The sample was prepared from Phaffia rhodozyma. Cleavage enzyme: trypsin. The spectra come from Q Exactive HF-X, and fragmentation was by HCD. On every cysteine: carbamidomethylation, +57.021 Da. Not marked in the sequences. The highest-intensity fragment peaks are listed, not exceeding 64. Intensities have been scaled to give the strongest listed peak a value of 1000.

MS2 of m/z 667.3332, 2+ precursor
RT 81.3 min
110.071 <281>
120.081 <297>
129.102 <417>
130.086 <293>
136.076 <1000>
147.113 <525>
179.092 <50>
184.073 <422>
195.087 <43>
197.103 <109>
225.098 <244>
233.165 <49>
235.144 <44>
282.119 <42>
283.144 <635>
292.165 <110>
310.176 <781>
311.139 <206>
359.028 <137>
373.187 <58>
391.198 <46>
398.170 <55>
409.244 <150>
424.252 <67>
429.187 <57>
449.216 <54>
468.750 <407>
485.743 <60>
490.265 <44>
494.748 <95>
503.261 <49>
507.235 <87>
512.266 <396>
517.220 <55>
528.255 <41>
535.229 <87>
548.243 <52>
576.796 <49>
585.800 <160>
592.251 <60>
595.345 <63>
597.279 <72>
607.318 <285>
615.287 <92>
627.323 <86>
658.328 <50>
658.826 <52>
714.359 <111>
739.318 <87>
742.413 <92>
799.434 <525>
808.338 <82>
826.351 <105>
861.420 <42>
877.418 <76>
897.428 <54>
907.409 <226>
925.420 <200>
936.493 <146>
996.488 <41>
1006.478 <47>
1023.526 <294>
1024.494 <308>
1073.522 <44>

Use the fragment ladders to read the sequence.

The precursor ion at m/z 667.3332 carries charge 2+, so its neutral mass is 1332.652 Da.

y series | from C-terminus | start H2O + H+ (19.018):
y1 147.113: +128.095 = K
y2 310.176: +163.063 = Y
y3 409.244: +99.068 = V
y5 595.345: +186.101 = a gap consistent with S + V
y6 742.413: +147.068 = F
y7 799.434: +57.021 = G
y8 936.493: +137.059 = H
y9 1023.526: +87.033 = S
Gap between the last y ion and the whole peptide (MH+): 310.13 = a gap consistent with F + Y

b ions, from the N-terminus, starting at a proton (1.007):
b2 311.139: +310.132 = a gap consistent with F + Y
b3 398.170: +87.031 = S
b4 535.229: +137.059 = H
b5 592.251: +57.022 = G
b6 739.318: +147.067 = F
b7 826.351: +87.033 = S
b8 925.420: +99.069 = V
b9 1024.494: +99.074 = V
Taking water and the last b ion from MH+ leaves 291.15 = a gap consistent with K + Y

Putting the steps together: <gap 310.132>SHGFSVVYK. This is not a full sequence.

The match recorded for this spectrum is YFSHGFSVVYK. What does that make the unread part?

The gap of 310.132 is YF, calculated 310.132.
The peptide's calculated mass is 1332.650 Da.

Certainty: 99%
Annotation: 110.071 (imm H); 120.081 (imm F); 129.102 (y1-H2O); 130.086 (y1-NH3); 136.076 (imm Y); 147.113 (y1); 195.087 (internal-HG); 197.103 (internal-SH-CO); 225.098 (internal-SH); 282.119 (internal-SHG); 283.144 (a2); 292.165 (y2-H2O); 310.176 (y2); 311.139 (b2); 391.198 (internal-GFSV); 398.170 (b3); 409.244 (y3); 429.187 (internal-FSHG); 468.750 (y8++); 503.261 (y9-H2O++); 507.235 (a4); 512.266 (y9++); 517.220 (b4-H2O); 535.229 (b4); 576.796 (y10-H2O++); 585.800 (y10++); 592.251 (b5); 595.345 (y5); 658.328 (parent-H2O++); 658.826 (parent-H2O++ M+1); 739.318 (b6); 742.413 (y6); 799.434 (y7); 808.338 (b7-H2O); 826.351 (b7); 897.428 (a8); 907.409 (b8-H2O); 925.420 (b8); 936.493 (y8); 996.488 (a9); 1006.478 (b9-H2O); 1023.526 (y9); 1024.494 (b9)